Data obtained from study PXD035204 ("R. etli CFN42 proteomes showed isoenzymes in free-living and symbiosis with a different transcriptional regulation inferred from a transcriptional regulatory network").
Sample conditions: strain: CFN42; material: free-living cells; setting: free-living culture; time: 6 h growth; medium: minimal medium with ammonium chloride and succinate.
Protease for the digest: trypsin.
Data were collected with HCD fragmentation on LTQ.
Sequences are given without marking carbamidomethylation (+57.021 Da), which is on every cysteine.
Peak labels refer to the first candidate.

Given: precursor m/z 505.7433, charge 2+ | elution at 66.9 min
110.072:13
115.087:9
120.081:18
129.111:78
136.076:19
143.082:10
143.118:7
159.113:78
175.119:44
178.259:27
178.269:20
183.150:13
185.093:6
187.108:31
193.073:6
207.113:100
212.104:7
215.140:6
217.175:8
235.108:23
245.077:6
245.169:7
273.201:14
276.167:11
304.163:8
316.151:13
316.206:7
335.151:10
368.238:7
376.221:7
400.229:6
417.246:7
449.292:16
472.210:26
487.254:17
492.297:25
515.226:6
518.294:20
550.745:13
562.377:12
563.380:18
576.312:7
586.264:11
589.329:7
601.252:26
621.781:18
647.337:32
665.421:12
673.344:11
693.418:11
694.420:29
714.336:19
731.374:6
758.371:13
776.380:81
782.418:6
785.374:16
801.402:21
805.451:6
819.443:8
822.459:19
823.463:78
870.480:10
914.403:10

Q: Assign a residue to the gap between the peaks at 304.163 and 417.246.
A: The step is 113.083; leucine or isoleucine (L/I) has residue mass 113.084 and matches it.

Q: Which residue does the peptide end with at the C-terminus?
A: Arginine, written R.

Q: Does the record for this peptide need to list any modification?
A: No.

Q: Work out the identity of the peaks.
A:
175.119	y1 +R
304.163	y2 +E
417.246	y3 +L
518.294	y4 +T
647.337	y5 +E
776.380	y6 +E
235.108	b2 +SF
758.371	y6-H2O
207.113	a2
120.081	immonium F

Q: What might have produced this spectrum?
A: SFEETLER, probability 99%